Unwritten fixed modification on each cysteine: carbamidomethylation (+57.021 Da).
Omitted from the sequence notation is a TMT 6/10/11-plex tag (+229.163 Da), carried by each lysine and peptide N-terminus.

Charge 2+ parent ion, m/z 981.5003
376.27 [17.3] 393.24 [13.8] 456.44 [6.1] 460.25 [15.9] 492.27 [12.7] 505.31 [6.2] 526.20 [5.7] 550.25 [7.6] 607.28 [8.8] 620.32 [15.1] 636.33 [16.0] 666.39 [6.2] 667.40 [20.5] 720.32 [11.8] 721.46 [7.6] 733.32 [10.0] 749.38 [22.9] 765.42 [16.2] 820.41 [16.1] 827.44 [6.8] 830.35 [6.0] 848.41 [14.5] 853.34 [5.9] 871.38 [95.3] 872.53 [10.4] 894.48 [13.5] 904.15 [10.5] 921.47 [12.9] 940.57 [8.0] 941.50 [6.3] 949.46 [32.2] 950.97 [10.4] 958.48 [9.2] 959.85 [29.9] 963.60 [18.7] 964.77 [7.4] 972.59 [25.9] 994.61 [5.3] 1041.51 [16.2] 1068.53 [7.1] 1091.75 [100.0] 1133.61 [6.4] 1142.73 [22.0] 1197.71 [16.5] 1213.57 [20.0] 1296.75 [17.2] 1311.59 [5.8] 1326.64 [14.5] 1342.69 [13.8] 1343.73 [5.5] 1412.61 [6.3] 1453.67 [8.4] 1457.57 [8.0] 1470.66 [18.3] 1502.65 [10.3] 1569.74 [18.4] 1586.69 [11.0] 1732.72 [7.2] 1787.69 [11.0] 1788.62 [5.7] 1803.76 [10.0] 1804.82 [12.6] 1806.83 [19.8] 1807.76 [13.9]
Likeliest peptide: YVQEATFEEMEK
Conf.: secure
Elemental formula: C82[13C]8H138N16[15N]2O28S
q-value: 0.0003
Source protein: Afamin (AFM, P43652)
Protein's organism: Homo sapiens
Precursor neutral mass: 1960.986 Da
Cleavage: one end was not made by the enzyme
Order not shown by the fragments: none
Fragment assignments:
972.59 → p-H2O^2+
749.38 → b4
1142.73 → y7
1213.57 → y8
1569.74 → y11
1470.66 → y10
376.27 → y1
1197.71 → b8
765.42 → y4
1041.51 → y6
820.41 → b5
636.33 → y3
620.32 → b3
1326.64 → b9
1342.69 → y9
393.24 → b1
894.48 → y5
921.47 → b6
492.27 → b2
1586.69 → b11
607.28 → y8^2+
1453.67 → y10-NH3
1457.57 → b10
1068.53 → b7
505.31 → y2
1343.73 → y9 M+1

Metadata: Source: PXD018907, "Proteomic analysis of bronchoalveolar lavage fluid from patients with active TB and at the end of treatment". The origin of the sample is Homo sapiens. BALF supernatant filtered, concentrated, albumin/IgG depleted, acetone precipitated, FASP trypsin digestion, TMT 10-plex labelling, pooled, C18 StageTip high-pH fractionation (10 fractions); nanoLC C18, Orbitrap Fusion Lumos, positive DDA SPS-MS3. Recorded for this sample: material: bronchoalveolar lavage fluid supernatant; mixed groups: active TB pretreatment and end of treatment in one TMT set; extract: albumin and IgG depleted, C18 StageTip fractionated peptides; fraction: fraction 3. The proteins had been digested by trypsin. Tandem mass spectra were obtained on Orbitrap Fusion Lumos by means of CID fragmentation. Low-resolution MS/MS; allow 0.5 m/z on fragment masses.